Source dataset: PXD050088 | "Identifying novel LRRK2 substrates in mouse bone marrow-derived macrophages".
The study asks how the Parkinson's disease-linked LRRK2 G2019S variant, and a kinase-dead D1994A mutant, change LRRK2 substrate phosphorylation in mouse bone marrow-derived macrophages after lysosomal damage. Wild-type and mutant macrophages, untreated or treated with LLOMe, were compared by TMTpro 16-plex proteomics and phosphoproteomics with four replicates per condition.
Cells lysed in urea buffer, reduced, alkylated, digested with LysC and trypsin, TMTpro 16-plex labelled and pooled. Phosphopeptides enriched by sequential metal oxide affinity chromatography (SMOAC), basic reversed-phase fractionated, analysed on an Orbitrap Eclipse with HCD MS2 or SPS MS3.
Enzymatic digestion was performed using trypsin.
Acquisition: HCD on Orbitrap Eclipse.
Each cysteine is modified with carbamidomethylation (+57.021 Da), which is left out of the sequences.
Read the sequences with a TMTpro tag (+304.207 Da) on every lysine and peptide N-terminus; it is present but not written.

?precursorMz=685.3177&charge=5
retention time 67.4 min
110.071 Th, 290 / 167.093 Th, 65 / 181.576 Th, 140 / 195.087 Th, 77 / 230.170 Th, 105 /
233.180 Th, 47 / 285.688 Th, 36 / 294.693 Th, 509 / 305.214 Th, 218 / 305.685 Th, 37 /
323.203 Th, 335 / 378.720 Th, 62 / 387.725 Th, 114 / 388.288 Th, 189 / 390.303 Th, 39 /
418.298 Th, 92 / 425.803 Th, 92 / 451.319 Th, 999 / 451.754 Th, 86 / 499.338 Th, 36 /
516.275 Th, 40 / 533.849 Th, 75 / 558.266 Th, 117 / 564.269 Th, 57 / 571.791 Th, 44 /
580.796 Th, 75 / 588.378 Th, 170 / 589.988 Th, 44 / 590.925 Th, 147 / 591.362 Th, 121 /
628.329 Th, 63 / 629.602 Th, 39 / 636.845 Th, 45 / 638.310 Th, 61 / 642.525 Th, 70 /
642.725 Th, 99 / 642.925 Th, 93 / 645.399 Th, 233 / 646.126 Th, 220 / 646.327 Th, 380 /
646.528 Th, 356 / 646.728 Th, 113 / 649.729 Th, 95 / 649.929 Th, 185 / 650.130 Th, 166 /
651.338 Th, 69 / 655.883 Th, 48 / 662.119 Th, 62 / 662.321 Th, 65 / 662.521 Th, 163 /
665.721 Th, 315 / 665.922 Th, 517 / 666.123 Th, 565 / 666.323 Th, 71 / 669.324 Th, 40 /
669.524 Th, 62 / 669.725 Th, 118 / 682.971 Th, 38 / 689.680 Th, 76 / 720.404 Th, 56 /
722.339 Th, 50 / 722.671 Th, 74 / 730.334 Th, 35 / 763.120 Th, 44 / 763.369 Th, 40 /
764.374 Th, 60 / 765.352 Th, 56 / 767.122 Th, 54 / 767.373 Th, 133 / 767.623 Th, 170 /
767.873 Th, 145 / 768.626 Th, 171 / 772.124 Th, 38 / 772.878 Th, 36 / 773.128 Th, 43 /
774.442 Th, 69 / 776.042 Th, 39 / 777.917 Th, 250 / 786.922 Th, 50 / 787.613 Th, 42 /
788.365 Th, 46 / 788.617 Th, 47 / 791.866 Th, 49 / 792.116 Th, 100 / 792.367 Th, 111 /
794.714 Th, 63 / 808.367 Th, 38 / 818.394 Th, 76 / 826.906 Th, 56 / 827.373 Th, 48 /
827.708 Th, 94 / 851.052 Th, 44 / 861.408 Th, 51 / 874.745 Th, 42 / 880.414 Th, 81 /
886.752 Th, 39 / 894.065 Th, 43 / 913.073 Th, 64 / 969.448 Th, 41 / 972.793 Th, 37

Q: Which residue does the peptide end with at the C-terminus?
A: Lysine, symbol K.

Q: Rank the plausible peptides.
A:
1. LKFS[+79.9663]DEEDGRDS[+79.9663]DEEGAEGHK (0.99)

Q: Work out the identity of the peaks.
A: 451.319 [y1], 666.123 [precursor-H3PO4(5+) M+2], 665.922 [precursor-H3PO4(5+) M+1], 294.693 [y2(2+)], 323.203 [y3(2+)], 665.721 [precursor-H3PO4(5+)], 110.071 [immonium H], 777.917 [b8-H3PO4(2+)], 645.399 [y3], 305.214 [tag ion], 588.378 [y2], 590.925 [y13(3+)], 591.362 [b5-H3PO4(2+)], 387.725 [y4(2+)], 418.298 [b1], 425.803 [b2(2+)], 451.754 [y6(2+)], 818.394 [b8-NH3(2+)], 533.849 [b4-H3PO4(2+)], 580.796 [y8(2+)], 666.323 [precursor-H3PO4(5+) M+3], 774.442 [y4], 378.720 [y4-H2O(2+)], 638.310 [y9(2+)], 826.906 [b8(2+)], 720.404 [b7-H3PO4(2+)], 655.883 [b6-H3PO4(2+)], 571.791 [y8-H2O(2+)], 516.275 [y7(2+)], 390.303 [a1], 499.338 [b3(2+)], 730.334 [y11-H3PO4(2+)]

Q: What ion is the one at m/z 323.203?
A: m/z 323.203 corresponds to y3(2+), i.e. the last 3 residues (GHK), charge 2+.

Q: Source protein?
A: Protein PRRC2A (Prrc2a, Q7TSC1), residues 339 to 359.

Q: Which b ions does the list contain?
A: b1, b2, b3 and b8.